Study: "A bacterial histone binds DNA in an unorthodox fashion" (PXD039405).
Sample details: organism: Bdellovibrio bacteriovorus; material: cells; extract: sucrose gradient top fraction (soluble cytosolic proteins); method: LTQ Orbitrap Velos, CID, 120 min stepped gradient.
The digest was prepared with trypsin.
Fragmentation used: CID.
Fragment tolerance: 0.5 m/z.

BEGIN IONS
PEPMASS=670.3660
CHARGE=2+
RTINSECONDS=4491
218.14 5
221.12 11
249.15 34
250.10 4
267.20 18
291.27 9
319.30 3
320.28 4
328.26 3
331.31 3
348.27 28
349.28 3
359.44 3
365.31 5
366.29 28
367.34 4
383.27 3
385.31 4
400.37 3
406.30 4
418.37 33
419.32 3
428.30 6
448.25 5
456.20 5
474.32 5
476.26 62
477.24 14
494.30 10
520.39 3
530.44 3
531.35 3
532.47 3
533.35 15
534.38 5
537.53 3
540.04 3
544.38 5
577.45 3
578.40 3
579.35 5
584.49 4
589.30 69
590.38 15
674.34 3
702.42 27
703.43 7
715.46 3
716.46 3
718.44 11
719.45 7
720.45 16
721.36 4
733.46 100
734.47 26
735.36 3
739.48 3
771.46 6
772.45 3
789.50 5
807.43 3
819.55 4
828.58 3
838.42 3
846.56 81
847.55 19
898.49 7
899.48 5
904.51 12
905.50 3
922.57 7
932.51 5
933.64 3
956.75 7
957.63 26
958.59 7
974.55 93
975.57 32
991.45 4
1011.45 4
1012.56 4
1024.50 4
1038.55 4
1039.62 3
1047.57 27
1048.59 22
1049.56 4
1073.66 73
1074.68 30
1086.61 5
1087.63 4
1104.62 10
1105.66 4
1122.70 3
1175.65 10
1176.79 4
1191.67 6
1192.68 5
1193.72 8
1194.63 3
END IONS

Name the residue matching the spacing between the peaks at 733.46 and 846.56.
The interval measures 113.10 and matches leucine or isoleucine (L/I), residue mass 113.08.

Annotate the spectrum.
y2 (218.14); y3 (331.31); y4 (418.37); y5 (533.35); y7 (733.46); y8 (846.56); y9 (974.55); y10 (1073.66); b2 (267.20); b3 (366.29); b4 (494.30); b6 (720.45); b7 (807.43); b8 (922.57); b10 (1122.70); y4-18 (400.37); y7-18 (715.46); y8-18 (828.58); y9-17 (957.63); b2-18 (249.15); b3-18 (348.27); b4-18 (476.26); b5-18 (589.30); b6-18 (702.42); b7-18 (789.50); b8-18 (904.51); b9-18 (991.45); b10-18 (1104.62); b11-18 (1175.65); a5 (579.35); y4 isotope (419.32); y5 isotope (534.38); b6 isotope (721.36); y7 isotope (734.47); y8 isotope (847.55); y9-17 isotope (958.59); y9 isotope (975.57); y10 isotope (1074.68); b11-18 isotope (1176.79)

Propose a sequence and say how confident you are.
EHVQLLSDSLAK, confident

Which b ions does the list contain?
b2, b3, b4, b6, b7, b8 and b10.

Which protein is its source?
Uncharacterized protein (Bd0885, Q6MPG9, Bdellovibrio bacteriovorus), residues 16 to 27.

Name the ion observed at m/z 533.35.
mz=533.35; ion=y5; description=the last 5 residues (DSLAK), charge 1+